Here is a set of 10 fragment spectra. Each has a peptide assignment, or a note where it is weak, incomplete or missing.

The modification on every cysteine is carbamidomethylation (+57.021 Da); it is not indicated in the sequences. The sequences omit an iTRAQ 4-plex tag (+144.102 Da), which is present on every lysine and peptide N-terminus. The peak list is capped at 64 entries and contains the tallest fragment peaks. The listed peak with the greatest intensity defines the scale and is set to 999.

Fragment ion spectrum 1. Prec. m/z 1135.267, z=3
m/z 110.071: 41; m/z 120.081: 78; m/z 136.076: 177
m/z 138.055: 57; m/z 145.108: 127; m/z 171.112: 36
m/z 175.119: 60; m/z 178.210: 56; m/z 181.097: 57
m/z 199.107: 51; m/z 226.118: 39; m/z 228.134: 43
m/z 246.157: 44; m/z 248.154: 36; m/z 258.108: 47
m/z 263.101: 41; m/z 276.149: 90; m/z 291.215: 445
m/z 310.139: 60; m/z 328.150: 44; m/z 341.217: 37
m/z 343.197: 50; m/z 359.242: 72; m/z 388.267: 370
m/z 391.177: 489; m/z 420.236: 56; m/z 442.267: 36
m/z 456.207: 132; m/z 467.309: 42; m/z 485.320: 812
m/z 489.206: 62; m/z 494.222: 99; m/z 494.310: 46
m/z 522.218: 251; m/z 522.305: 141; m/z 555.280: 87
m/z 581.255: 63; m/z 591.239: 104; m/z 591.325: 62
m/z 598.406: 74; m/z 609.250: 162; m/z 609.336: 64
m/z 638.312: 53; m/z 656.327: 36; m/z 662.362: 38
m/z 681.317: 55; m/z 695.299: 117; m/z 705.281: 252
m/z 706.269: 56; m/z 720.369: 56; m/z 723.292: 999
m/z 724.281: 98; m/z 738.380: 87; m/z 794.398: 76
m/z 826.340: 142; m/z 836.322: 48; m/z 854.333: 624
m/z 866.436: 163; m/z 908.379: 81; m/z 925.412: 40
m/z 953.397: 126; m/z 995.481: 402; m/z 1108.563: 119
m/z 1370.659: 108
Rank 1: TIYSEQEIFDIYYPTEQVTIQVLPPK selected as M+1
P(correct): 70%
Close rivals: TIYSEQEIFDIYYPTEQVTIQ[Deamidated]VLPPK (15%); TIYSEQEIFDIYYPTEQ[Deamidated]VTIQVLPPK (15%)
Deamidation and a 13C precursor both add about 1 Da.
Protein: CD166 antigen (Alcam, Q61490)
Peak annotations, assuming the first: immonium F 120.081, immonium Y 136.076, cleaved tag 145.108, b1 246.157, y1 291.215, PTE-H2O internal 310.139, PTE internal 328.150, IQV internal 341.217, TIQ internal 343.197, b2 359.242, y2 388.267, QVTI internal 442.267, PTEQ internal 456.207, y3-H2O 467.309, y3 485.320, a3 494.310, b3 522.305, PTEQV internal 555.280, b4-H2O 591.325, y4 598.406, b4 609.336, PTEQVT internal 656.327, b5-H2O 720.369, b5 738.380, b6 866.436, b7 995.481, b8 1108.563, b10 1370.659

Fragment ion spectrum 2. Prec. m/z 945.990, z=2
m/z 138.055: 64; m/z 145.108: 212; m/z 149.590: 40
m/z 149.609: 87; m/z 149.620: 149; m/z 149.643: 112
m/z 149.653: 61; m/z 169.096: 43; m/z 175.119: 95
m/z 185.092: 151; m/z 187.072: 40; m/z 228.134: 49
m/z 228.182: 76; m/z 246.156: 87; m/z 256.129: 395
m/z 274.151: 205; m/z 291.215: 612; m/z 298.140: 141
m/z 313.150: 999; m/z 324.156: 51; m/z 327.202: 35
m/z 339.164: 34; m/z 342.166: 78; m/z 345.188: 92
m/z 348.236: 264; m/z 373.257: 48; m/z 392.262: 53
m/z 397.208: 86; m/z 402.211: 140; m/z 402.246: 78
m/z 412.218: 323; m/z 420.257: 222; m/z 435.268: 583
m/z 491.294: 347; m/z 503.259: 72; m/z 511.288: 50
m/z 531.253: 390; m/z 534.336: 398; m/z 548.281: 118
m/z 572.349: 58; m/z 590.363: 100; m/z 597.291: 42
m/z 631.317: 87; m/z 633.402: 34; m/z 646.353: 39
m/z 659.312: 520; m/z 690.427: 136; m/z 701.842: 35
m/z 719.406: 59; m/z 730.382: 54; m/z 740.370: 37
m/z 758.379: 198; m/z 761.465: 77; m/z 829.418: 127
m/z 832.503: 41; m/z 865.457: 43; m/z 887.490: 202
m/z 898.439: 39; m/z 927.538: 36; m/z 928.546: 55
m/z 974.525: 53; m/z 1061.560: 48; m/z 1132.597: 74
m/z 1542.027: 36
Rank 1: EAGEQVASSPAEVAEK selected as M+1
P(correct): 99%
Close rivals: none
Mods: only the fixed ones | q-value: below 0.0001 | Protein: 3-hydroxyisobutyrate dehydrogenase, mitochondrial (Hibadh, Q99L13)
Peak annotations: cleaved tag 145.108, a1 246.156, SPA internal 256.129, b1 274.151, y1 291.215, PAE internal 298.140, b2 345.188, PAEV internal 397.208, b3 402.211, y2-H2O 402.246, y2 420.257, y3 491.294, a4 503.259, b4 531.253, y4-H2O 572.349, y4 590.363, PAEVAE internal 597.291, a5 631.317, b5 659.312, y5 719.406, a6 730.382, b6-H2O 740.370, b6 758.379, b7 829.418, y7 887.490, b8-H2O 898.439, y8 974.525, y9 1061.560, y10 1132.597

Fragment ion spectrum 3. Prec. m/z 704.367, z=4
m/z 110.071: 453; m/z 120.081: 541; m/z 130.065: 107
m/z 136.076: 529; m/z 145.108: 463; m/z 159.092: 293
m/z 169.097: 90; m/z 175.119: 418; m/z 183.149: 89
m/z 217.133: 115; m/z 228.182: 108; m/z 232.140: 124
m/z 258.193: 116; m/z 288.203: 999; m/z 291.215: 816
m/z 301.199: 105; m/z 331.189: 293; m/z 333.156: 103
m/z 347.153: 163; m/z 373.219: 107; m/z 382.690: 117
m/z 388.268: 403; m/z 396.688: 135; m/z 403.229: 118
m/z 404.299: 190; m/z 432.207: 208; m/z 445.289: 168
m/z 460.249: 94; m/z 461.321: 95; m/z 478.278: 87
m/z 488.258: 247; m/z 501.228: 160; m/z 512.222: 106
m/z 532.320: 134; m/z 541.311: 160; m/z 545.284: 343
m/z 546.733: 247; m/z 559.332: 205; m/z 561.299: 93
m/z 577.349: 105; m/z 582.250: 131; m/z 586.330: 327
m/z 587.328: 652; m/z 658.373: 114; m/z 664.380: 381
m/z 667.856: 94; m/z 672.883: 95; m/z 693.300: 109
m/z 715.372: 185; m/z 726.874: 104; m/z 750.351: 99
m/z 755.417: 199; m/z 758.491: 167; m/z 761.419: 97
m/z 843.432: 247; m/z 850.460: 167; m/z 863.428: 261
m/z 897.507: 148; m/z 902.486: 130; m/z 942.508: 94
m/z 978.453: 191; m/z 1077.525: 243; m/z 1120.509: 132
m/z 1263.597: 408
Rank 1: QLLHNFPPDQLTSSGAPFWSGPK selected as M+2
P(correct): 40%
Close rivals: QLLHNFPPDQ[Deamidated]LTSSGAPFWSGPK selected as M+1 (25%); anything else (35%)
Deamidation and a 13C precursor both add about 1 Da.
Peak annotations, assuming the first: immonium H 110.071, immonium F 120.081, cleaved tag 145.108, immonium W 159.092, y1 291.215, y2 388.268, y3 445.289, LLHN internal 478.278, y4 532.320, b10++ 667.856, b6 897.507

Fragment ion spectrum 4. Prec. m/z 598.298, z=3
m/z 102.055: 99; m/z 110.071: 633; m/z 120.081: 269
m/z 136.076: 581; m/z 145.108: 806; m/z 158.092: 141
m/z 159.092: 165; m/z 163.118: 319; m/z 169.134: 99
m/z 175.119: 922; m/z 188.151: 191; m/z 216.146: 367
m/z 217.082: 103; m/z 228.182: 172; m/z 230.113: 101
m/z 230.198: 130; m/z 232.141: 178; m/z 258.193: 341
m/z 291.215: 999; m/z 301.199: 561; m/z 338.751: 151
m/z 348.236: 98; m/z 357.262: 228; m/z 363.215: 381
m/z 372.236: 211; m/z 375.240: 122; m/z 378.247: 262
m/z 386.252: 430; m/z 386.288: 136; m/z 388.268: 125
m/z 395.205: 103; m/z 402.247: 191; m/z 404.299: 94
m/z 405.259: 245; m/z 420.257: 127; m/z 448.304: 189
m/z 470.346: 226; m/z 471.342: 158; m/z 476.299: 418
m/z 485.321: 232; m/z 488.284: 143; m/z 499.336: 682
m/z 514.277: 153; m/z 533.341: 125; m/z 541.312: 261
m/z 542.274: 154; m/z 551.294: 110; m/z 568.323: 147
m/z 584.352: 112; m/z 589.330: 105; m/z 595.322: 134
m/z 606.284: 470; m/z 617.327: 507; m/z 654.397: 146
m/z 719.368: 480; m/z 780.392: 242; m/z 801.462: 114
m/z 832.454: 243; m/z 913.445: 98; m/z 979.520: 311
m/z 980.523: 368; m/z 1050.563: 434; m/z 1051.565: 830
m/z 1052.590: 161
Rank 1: ETLEYVTDEYNK selected as M+1
P(correct): 90%
Close rivals: none
Mods: only the fixed ones | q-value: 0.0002 | Protein: Cystatin-11 (Cst11, Q9D269)
Peak annotations: immonium E 102.055, immonium Y 136.076, cleaved tag 145.108, y1 291.215, y2 405.259, b3 488.284, y3-NH3 551.294, y3 568.323, a4 589.330, b4 617.327, b5 780.392, y6 913.445

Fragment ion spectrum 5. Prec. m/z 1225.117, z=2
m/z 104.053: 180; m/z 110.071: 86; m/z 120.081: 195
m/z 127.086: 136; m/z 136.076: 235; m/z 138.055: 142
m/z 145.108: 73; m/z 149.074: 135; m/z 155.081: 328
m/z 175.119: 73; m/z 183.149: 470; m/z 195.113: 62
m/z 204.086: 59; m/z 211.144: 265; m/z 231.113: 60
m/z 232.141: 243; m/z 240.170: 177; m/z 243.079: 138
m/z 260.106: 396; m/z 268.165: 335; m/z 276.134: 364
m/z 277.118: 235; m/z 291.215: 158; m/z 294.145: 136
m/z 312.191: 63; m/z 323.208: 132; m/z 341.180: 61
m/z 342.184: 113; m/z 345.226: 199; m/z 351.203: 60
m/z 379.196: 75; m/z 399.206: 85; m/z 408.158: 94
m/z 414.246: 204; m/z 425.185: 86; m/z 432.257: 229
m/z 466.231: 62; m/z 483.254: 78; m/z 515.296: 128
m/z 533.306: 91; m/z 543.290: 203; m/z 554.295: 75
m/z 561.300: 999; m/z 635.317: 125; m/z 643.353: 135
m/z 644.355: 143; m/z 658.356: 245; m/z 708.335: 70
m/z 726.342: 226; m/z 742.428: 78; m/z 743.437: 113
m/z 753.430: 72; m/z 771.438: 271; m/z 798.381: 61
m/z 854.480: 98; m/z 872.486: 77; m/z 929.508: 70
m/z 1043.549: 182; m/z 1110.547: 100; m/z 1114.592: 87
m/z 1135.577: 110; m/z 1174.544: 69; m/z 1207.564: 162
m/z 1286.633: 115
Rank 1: SLSEPLTGNAGDISGTIGPIMQF
P(correct): 99%
Close rivals: none
Mods: only the fixed ones | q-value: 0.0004
Peak annotations: immonium M 104.053, immonium F 120.081, GP-CO internal 127.086, cleaved tag 145.108, GP internal 155.081, PL-CO internal 183.149, PL internal 211.144, b1 232.141, MQ internal 260.106, IGP internal 268.165, y2-H2O 276.134, y2-NH3 277.118, y2 294.145, PLT internal 312.191, PIM internal 342.184, b2 345.226, GPIM internal 399.206, y3-NH3 408.158, b3-H2O 414.246, y3 425.185, b3 432.257, PLTGN internal 483.254, a4 533.306, b4-H2O 543.290, PLTGNA internal 554.295, b4 561.300, y5 635.317, b5 658.356, a6 743.437, b6-H2O 753.430, b6 771.438, b7-H2O 854.480, b7 872.486, b8 929.508, b9 1043.549, b10 1114.592, b12 1286.633

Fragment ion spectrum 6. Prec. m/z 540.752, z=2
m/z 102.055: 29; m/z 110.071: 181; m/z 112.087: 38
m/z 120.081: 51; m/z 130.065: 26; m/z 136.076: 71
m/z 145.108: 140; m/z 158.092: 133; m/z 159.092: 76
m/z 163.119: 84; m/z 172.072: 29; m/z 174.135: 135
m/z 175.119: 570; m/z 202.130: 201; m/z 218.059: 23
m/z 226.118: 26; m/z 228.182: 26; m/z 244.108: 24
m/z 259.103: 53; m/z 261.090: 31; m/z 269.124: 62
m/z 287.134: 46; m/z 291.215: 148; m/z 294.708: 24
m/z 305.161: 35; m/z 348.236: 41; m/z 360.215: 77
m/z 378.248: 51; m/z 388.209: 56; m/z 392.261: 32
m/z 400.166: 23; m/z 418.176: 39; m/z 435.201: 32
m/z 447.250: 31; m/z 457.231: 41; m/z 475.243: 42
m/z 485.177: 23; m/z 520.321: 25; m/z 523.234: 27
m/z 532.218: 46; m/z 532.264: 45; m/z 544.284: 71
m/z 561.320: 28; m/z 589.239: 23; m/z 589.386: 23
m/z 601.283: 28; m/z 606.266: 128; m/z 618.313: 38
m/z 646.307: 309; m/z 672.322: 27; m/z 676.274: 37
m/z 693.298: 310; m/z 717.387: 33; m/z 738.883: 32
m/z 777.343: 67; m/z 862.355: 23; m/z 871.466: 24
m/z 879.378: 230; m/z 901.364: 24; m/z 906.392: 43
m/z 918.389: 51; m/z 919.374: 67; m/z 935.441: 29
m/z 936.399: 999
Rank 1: GWSGNMER
P(correct): 99%
Close rivals: none
Mods: only the fixed ones | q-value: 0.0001 | Protein: Endoplasmin (Hsp90b1, P08113)
Peak annotations: immonium E 102.055, immonium R-NH3 112.087, cleaved tag 145.108, y1-NH3 158.092, immonium W 159.092, GN internal 172.072, a1 174.135, y1 175.119, b1 202.130, SGN internal 259.103, ME internal 261.090, y2-NH3 287.134, a2 360.215, b2 388.209, y3-NH3 418.176, y3 435.201, a3 447.250, b3-H2O 457.231, b3 475.243, y4-NH3 532.218, b4 532.264, y5-NH3 589.239, y5 606.266, a5 618.313, b5 646.307, y6-NH3 676.274, y6 693.298, b6 777.343, y7-NH3 862.355, y7 879.378, b7 906.392

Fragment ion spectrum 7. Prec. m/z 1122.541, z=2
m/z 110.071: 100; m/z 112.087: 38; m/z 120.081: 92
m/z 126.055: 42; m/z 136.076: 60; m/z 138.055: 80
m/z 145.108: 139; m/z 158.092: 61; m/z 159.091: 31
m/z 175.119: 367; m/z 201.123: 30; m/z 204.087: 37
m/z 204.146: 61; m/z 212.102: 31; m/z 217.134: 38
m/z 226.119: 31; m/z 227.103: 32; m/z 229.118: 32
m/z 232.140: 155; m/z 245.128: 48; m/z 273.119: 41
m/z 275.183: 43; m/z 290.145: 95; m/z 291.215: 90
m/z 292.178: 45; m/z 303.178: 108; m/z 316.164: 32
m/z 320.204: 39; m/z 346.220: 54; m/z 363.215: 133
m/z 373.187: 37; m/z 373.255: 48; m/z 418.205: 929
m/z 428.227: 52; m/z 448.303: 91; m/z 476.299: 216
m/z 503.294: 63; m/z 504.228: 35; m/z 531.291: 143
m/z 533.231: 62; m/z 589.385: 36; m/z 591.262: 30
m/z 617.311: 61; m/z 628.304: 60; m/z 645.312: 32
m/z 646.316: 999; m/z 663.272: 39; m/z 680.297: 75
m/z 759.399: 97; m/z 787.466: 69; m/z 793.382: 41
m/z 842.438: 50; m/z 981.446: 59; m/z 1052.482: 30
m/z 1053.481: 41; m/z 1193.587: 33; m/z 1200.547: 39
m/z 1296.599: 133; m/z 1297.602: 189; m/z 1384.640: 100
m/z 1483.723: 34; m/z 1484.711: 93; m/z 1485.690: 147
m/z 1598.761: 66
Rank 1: SADLDITSPFAGMLFGGEDR selected as M+1
P(correct): 99%
Close rivals: none
Mods: only the fixed ones | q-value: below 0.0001 | Protein: Centrosome and spindle pole associated protein 1 (Cspp1, B2RX88)
Peak annotations: immonium R-NH3 112.087, immonium F 120.081, cleaved tag 145.108, y1-NH3 158.092, y1 175.119, DL-CO internal 201.123, a1 204.146, PF-CO internal 217.134, DL internal 229.118, b1 232.140, PF internal 245.128, y2-NH3 273.119, a2 275.183, y2 290.145, b2 303.178, PFA internal 316.164, PFAG internal 373.187, b3 418.205, a4 503.294, PFAGM internal 504.228, b4 531.291, y5 533.231, PFAGML internal 617.311, b5-H2O 628.304, b5 646.316, y6-NH3 663.272, y6 680.297, b6 759.399, y7 793.382, b7-H2O 842.438, y9 981.446, y10 1052.482, y10 M+1 1053.481, y12 1296.599, y12 M+1 1297.602

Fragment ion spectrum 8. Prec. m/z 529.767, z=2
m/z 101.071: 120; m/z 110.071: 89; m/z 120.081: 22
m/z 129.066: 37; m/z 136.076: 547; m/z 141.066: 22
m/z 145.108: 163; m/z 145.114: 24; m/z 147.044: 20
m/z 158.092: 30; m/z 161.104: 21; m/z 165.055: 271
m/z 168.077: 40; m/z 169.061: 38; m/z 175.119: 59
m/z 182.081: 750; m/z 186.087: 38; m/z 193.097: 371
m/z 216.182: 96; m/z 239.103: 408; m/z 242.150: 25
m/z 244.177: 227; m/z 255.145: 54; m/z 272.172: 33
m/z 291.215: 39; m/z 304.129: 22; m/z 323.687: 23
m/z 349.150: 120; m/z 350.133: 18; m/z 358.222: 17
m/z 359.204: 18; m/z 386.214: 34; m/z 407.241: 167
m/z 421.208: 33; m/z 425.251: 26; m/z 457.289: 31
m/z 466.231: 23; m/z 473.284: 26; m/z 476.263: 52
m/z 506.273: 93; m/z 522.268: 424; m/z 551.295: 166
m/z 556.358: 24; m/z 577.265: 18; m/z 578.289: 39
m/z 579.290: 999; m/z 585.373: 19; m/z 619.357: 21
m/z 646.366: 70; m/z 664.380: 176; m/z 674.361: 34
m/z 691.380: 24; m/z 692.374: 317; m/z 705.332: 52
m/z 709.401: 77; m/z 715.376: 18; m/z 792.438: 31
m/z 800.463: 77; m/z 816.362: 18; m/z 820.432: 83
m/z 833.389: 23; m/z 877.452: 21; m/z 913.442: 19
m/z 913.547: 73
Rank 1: VYN[Deamidated]GLQGY
P(correct): 99%
Close rivals: none
Mods: deamidation on N3 | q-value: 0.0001 | Protein: DnaJ homolog subfamily B member 11 (Dnajb11, Q99KV1)
Peak annotations: immonium Q 101.071, immonium Y 136.076, cleaved tag 145.108, QG-CO internal 158.092, y1 182.081, QG internal 186.087, a1 216.182, y2 239.103, LQ internal 242.150, b1 244.177, y3-H2O 349.150, y3-NH3 350.133, b2 407.241, b3 522.268, a4 551.295, b4 579.290, a5 664.380, b5-H2O 674.361, b5 692.374, a6 792.438, b6 820.432, b7 877.452

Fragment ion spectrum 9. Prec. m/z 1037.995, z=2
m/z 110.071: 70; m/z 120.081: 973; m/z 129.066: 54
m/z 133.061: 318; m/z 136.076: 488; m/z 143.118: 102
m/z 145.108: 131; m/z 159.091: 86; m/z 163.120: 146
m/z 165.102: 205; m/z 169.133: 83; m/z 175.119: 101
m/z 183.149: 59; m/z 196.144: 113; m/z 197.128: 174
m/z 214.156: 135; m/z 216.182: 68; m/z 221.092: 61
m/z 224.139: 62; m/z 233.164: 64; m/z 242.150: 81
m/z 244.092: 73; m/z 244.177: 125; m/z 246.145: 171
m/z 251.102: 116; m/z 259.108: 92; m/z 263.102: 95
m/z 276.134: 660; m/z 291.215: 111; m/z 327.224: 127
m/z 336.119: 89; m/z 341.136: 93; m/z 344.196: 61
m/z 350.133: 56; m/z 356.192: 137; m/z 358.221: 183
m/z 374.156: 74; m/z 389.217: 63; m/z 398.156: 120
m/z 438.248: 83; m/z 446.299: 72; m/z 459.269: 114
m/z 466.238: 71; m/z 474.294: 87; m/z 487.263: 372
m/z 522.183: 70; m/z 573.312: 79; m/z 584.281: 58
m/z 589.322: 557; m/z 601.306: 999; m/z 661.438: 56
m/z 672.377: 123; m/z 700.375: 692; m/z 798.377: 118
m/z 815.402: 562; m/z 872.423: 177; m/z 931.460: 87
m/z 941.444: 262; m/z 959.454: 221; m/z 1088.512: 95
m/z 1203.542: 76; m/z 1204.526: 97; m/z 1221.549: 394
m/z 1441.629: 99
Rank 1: VNENVDGSFDYGIFQIN
P(correct): 99%
Close rivals: none
Mods: only the fixed ones | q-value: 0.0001 | Protein: Lysozyme-like protein 6 (Lyzl6, Q9DA11)
Peak annotations: immonium F 120.081, y1 133.061, immonium Y 136.076, cleaved tag 145.108, QI-CO internal 214.156, a1 216.182, YG internal 221.092, QI internal 242.150, NE internal 244.092, b1 244.177, y2 246.145, FD internal 263.102, FQ internal 276.134, DYG internal 336.119, SFD internal 350.133, y3-H2O 356.192, b2 358.221, IFQ internal 389.217, a3 459.269, b3 487.263, a4 573.312, b4-NH3 584.281, b4 601.306, a5 672.377, b5 700.375, b6-NH3 798.377, b6 815.402, b7 872.423, a8 931.460, b8-H2O 941.444, b8 959.454, b9-H2O 1088.512, b10-H2O 1203.542, b10-NH3 1204.526, b10 1221.549, b12 1441.629

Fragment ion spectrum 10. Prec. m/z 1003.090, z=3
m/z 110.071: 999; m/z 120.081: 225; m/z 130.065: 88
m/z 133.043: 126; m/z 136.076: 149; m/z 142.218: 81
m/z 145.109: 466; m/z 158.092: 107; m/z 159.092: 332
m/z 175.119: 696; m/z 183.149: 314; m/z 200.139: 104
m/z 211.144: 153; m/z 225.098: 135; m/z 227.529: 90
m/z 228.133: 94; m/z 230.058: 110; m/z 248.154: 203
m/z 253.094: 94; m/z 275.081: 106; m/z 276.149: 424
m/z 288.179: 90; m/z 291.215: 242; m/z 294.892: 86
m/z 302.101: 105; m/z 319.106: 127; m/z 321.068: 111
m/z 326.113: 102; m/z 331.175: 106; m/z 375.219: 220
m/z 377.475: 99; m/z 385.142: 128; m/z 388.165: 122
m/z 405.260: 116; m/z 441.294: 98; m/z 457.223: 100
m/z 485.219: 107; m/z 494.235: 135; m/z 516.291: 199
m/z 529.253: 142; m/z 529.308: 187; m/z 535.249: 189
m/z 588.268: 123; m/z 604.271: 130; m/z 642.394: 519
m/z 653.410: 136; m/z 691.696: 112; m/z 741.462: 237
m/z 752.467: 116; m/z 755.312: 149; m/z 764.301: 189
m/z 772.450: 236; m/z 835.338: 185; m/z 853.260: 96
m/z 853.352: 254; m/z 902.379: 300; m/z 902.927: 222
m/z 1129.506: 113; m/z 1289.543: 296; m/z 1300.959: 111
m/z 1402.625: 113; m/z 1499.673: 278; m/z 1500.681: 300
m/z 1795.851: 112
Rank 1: MVCCSAWSEDHPICNLFTCGFDR selected as M+1
P(correct): 99%
Close rivals: none
Mods: only the fixed ones | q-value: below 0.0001 | Protein: WD repeat-containing protein 37 (Wdr37, Q8CBE3)
Peak annotations: immonium H 110.071, immonium F 120.081, immonium C(cam) 133.043, cleaved tag 145.109, y1-NH3 158.092, immonium W 159.092, y1 175.119, PI-CO internal 183.149, NL-CO internal 200.139, PI internal 211.144, DH-CO internal 225.098, NL internal 228.133, a1 248.154, DH internal 253.094, CN internal 275.081, b1 276.149, CSA internal 319.106, CC internal 321.068, b2 375.219, ICN internal 388.165, PICN internal 485.219, y4 494.235, b3 535.249, y6 755.312, b5-H2O 764.301, b6-H2O 835.338, b6 853.352, y7 902.379, y9 1129.506, y10 1289.543, y11 1402.625, y12 1499.673, y12 M+1 1500.681

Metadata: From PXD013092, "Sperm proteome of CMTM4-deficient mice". Species sampled: Mus musculus. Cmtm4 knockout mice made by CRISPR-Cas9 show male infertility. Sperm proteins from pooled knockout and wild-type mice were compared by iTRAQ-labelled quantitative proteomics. Proteolysis was carried out with trypsin. Instrument of acquisition: Q Exactive.